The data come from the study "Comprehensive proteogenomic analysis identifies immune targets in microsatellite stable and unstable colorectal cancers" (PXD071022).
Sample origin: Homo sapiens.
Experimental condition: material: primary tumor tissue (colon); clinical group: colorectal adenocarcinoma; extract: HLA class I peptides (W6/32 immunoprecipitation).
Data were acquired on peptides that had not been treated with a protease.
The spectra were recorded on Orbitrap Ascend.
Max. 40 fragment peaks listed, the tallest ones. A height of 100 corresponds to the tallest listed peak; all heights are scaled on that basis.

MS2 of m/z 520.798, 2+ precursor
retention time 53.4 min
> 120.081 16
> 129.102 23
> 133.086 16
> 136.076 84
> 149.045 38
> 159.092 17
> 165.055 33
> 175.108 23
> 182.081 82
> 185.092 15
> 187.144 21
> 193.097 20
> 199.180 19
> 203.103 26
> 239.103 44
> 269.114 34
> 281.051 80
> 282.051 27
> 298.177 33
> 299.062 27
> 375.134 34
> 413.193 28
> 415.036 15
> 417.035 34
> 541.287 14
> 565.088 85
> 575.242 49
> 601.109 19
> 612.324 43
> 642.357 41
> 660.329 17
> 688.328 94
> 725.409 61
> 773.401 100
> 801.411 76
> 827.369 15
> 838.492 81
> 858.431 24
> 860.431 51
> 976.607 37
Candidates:
#1 TTILAKHAW | confident
Modifications: none | Monoisotopic mass: 1039.5815 Da | Bond coverage: 5 of 8 | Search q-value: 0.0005 | Source protein: Vesicle-associated membrane protein 7 (VAMP7, P51809) | Taxon: Homo sapiens | Measured neutral mass: 1039.581 Da
Marked peaks:
159.092	imm W
175.108	a2
185.092	b2-H2O
203.103	b2
298.177	b3-H2O
413.193	y3
541.287	y4
612.324	y5
725.409	y6
838.492	y7